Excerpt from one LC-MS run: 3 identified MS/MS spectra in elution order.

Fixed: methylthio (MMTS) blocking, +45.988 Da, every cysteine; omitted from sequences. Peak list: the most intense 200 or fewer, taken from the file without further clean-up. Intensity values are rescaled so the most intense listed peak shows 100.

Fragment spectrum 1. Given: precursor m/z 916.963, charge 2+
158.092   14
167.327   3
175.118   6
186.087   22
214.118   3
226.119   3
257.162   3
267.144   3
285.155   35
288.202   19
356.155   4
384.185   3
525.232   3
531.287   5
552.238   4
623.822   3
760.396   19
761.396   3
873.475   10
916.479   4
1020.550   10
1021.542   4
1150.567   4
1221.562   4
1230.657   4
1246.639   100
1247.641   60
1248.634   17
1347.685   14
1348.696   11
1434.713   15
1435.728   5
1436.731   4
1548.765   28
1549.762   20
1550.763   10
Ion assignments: y1 +R at 175.118 | y2 +I at 288.202 | y4 +QD at 531.287 | y6 +TQ at 760.396 | y7 +L at 873.475 | y8 +F at 1020.550 | y10 +PE at 1246.639 | y10^2+ at 623.822 | y11 +T at 1347.685 | y12 +S at 1434.713 | y13 +N at 1548.765 | b2 +NA at 186.087 | b3 +V at 285.155 | b3-18 at 267.144 | a2 at 158.092 | a3 at 257.162 | internal VN at 214.118 | y6 isotope at 761.396 | y10 isotope at 1247.641 | y10 2nd isotope at 1248.634 | y11 isotope at 1348.696 | y12 isotope at 1435.728 | y12 2nd isotope at 1436.731 | y13 isotope at 1549.762 | y13 2nd isotope at 1550.763
Leading candidate: NAVNSTPEFLTQQDIR
Estimated confidence: 99%
PTMs: none
Calculated monoisotopic mass: 1831.9064 Da
Protein: RQC trigger complex helicase SLH1 (SLH1, P53327)
Observed mass: 1831.911 Da

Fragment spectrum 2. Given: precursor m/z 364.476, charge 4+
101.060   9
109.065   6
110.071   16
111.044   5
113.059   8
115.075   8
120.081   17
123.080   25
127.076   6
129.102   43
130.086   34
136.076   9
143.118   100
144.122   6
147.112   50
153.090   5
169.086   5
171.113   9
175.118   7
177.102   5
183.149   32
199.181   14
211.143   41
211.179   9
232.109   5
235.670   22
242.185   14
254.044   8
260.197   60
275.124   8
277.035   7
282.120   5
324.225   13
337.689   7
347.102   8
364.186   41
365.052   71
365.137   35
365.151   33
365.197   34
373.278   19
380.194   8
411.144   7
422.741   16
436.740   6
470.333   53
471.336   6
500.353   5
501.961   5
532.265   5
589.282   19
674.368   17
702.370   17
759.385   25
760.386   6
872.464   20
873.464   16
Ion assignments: y1 +K at 147.112 | y2 +L at 260.197 | y3 +I at 373.278 | y4 +P at 470.333 | y4^2+ at 235.670 | b2 +GI at 171.113 | b7 at 702.370 | b8 +G at 759.385 | b8^2+ at 380.194 | b9 +L at 872.464 | b9^2+ at 436.740 | y1-18 at 129.102 | y1-17 at 130.086 | y2-18 at 242.185 | a2 at 143.118 | a7 at 674.368 | internal LP-28 at 183.149 | internal LP at 211.143 | internal HH at 275.124 | internal HSG at 282.120 | internal LLP at 324.225 | imm H at 110.071 | a2 isotope at 144.122 | y4 isotope at 471.336 | b8 isotope at 760.386 | b9 isotope at 873.464
Leading candidate: GIGIHHSGLLPILK
Estimated confidence: 99%
PTMs: none
Calculated monoisotopic mass: 1453.8769 Da
Protein: ATP-dependent RNA helicase DOB1 (MTR4, P47047)
Observed mass: 1453.875 Da

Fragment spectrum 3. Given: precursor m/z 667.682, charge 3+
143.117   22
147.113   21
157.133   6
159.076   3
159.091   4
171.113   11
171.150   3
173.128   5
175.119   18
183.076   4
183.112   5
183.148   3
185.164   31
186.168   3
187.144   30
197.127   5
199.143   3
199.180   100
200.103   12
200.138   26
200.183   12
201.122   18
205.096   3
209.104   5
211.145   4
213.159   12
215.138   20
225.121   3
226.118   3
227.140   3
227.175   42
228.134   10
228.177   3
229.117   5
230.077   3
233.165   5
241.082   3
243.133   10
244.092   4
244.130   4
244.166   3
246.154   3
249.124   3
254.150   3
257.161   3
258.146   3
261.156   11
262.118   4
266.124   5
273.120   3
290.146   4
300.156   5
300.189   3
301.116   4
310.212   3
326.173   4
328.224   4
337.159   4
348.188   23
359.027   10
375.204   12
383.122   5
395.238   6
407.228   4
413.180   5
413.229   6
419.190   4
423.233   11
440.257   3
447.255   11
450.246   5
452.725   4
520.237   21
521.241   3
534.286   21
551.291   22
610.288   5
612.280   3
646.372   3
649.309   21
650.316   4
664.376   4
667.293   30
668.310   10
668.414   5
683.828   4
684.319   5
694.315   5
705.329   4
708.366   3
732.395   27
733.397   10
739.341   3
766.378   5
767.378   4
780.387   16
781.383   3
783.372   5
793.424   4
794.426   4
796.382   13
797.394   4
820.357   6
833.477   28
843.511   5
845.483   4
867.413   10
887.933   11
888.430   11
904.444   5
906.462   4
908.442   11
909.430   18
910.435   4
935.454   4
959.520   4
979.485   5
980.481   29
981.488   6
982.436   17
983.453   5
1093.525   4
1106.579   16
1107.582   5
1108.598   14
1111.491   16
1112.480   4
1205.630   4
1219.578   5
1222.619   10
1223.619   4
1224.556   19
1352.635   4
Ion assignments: y1 +K at 147.113 | y2 +N at 261.156 | y3 +S at 348.188 | y4 +V at 447.255 | y5 +S at 534.286 | y6 +D at 649.309 | y7 +F at 796.382 | y8 +A at 867.413 | y9 +D at 982.436 | y10 +E at 1111.491 | y11 +I at 1224.556 | y12 +Q at 1352.635 | y16^2+ at 887.933 | b2 +LI at 227.175 | b3 +T at 328.224 | b11 at 1205.630 | y2-17 at 244.130 | y17-18^2+ at 935.454 | b3-18 at 310.212 | a2 at 199.180 | internal AHQ at 337.159 | internal TIAH at 423.233 | internal IAHQ at 450.246 | a2 isotope at 200.183 | b2 isotope at 228.177 | y6 isotope at 650.316 | y16^2+ isotope at 888.430
Leading candidate: LITIAHQIEDAFDSVSNK
Estimated confidence: 99%
PTMs: none
Calculated monoisotopic mass: 2000.0215 Da
Protein: Regulatory protein SWI4 (SWI4, P25302)
Observed mass: 2000.024 Da

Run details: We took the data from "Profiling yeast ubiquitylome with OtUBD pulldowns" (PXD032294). Species sampled: Saccharomyces cerevisiae. Cleavage enzyme: trypsin. The mass spectrometer used for acquisition was Q Exactive.